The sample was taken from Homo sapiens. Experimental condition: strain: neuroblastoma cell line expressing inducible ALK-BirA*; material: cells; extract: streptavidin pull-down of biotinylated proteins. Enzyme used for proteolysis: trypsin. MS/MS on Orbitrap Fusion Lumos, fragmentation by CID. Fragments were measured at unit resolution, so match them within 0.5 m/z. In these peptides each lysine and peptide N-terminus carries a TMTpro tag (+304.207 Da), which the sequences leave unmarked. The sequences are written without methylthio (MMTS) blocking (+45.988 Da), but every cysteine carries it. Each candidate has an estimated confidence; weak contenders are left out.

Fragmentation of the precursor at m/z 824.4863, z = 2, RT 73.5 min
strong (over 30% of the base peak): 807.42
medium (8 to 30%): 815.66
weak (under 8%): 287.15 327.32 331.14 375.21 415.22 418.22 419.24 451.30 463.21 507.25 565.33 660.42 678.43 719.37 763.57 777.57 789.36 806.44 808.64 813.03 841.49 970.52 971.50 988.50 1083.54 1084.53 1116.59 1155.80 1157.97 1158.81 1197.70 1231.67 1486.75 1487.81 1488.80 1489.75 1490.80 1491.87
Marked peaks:
y(1) 451.30
y(2) 565.33
y(3) 678.43
y(4) 841.49
y(6) 1116.59
b(1) 419.24
b(4) 807.42
b(5) 970.52
b(6) 1083.54
b(7) 1197.70
b(4)-H2O 789.36
p-H2O 2+ 815.66
b(6) isotope 1084.53
Match: NLQFYLNK [0.99]
Precursor error: -3.7 ppm
Intensity explained: 61%
Backbone bonds with an ion: 6 of 7
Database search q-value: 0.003
Protein match: Nesprin-2 (SYNE2, Q8WXH0)
Residues: 1600-1607
Observed mass: 1646.958 Da